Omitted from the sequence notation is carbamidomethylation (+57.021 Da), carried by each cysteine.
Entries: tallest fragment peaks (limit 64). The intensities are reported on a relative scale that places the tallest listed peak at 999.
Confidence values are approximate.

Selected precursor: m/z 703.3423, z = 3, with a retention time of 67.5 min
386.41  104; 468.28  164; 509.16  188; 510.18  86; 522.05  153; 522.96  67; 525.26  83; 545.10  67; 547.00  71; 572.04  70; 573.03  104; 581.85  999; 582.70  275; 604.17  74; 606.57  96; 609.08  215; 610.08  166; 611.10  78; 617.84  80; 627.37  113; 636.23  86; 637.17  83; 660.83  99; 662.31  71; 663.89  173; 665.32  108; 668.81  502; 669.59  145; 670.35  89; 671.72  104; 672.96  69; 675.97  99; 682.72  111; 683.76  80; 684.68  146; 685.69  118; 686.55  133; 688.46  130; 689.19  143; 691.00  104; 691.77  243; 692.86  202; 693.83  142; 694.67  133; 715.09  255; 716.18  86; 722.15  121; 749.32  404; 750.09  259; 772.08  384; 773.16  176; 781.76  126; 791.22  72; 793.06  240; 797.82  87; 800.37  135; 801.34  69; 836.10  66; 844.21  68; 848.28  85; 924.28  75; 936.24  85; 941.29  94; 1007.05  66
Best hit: GPLQISWNYNYGPAGN[+0.9840]DIK
Posterior probability: 0.75
Competing matches: something unlisted, 0.25
Measured neutral mass: 2107.005 Da
Identified fragments: y_9++ 468.28 | b_5 509.16 | b_5 13C 510.18 | y_10++ 525.26 | y_5 547.00 | y_11++ 606.57 | y_12++ 663.89 | b_11++ 668.81 | y_7 715.09 | y_7 13C 716.18 | y_8 772.08 | y_8 13C 773.16 | y_14-H2O++ 791.22 | y_14++ 800.37

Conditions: Untargeted LC-MS runs of samples labelled Opuntia (prickly pear cactus), in two groups coded E and EndoR that were acquired on different occasions. The proteins underwent trypsin digestion. The peptide ions were fragmented by CID. MS2 resolution: low (0.5 m/z tolerance).